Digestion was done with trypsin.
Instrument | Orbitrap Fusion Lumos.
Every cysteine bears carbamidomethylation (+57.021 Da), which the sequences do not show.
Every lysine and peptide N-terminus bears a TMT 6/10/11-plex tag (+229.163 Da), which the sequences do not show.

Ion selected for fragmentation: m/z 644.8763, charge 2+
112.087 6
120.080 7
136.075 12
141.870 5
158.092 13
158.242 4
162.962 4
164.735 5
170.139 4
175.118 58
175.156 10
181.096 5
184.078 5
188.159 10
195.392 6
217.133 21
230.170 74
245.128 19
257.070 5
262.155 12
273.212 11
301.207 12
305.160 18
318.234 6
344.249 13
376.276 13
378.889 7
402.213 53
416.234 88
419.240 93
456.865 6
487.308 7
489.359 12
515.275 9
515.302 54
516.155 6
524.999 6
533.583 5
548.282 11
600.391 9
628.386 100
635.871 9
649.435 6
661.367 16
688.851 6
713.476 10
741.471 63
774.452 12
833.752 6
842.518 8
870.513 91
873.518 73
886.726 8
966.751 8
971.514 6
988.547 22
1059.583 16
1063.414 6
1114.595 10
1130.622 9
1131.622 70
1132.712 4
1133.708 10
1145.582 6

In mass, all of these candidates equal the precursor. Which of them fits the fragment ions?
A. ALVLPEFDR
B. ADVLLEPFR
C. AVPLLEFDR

Option B.

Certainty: very strong
Explained peaks: 175.118 y1, 419.240 y3, 548.282 y4, 661.367 y5, 774.452 y6, 873.518 y7, 988.547 y8, 301.207 b1, 416.234 b2, 515.302 b3, 628.386 b4, 741.471 b5, 870.513 b6, 158.092 y1-NH3, 305.160 y2-NH3, 402.213 y3-NH3, 971.514 y8-NH3, 273.212 a1, 487.308 a3, 600.391 a4, 713.476 a5, 842.518 a6, 635.871 precursor-H2O^2+, 217.133 int. PF-CO, 245.128 int. PF, 112.087 immonium R-NH3, 120.080 immonium F, 230.170 intact tag